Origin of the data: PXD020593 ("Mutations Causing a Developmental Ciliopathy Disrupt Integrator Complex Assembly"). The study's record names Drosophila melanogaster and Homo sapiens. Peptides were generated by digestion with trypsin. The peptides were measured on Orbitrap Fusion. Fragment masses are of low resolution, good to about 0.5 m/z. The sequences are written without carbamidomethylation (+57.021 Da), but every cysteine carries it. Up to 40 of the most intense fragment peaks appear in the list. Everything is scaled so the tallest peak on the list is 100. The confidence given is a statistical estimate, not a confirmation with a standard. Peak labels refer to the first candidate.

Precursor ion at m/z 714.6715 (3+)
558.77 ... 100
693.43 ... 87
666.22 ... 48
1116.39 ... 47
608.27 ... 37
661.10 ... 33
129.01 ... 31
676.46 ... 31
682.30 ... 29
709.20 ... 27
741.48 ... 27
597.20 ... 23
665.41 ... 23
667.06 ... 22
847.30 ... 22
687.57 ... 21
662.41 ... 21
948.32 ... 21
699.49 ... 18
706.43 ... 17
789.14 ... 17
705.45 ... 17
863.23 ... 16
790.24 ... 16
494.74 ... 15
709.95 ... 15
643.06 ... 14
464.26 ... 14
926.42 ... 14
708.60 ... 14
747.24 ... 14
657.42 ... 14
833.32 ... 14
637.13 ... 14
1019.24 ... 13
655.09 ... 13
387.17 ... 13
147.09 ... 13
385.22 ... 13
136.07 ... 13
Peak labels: 661.10 [y5], 464.26 [y7^2 +HE], 385.22 [b3 +RLD], 789.14 [b7], 608.27 [b11^2], 741.48 [b13^2 +HE], 847.30 [b15^2 +PN], 643.06 [y5-H2O], 129.01 [a1], 494.74 [b9^2 or b13^3], 708.60 [p-H2O^3]
Sequences that fit:
  RLDSTTDQANLHEPNQM(ox)R, probable, 90%
Mods: oxidation on M17; Chemical formula: C85H140N30O33S; Theoretical neutral mass: 2140.9920 Da; Precursor error: +0.3 ppm; Matched intensity: 24%; Bonds covered: 5 of 17; Order not fixed by the main ion series: R1-D3, S4-D7, Q8-L11, H12-E13, P14-N15, Q16-R18